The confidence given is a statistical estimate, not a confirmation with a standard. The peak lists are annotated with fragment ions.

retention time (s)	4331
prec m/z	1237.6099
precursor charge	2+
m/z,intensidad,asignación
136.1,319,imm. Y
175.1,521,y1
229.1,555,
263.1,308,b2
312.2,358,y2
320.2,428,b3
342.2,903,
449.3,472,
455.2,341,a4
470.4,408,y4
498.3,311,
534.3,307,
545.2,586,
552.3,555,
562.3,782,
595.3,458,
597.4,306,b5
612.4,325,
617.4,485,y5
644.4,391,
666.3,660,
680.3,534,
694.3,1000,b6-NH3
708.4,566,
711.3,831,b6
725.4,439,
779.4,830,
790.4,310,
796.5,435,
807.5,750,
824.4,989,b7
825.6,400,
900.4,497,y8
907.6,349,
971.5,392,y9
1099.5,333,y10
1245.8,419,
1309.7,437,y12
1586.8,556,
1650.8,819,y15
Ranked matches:
1) VYGYNNIPDEPIQAGLIM[Oxidation]GTHR	99%
PTMs: oxidation on M18 | Formula: C109H168N30O34S | Monoisotopic mass: 2473.2060 Da | Precursor error: -0.3 ppm | Share of listed intensity explained: 42% | Bonds covered: 13 of 21 | Precursor neutral mass: 2473.205 Da | Residues whose order the peaks leave open: V1-Y2, Y4-N5, P8-E10, P11-I12, G15-I17, G19-T20

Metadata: The analysed material came from Salmonella phage SPN3US. Experimental condition: material: cells; medium: M9CA medium with glucose. Enzymatic digestion was performed using trypsin. The peptides were measured on Orbitrap Fusion Lumos. Fragment m/z values are accurate only to about 0.5.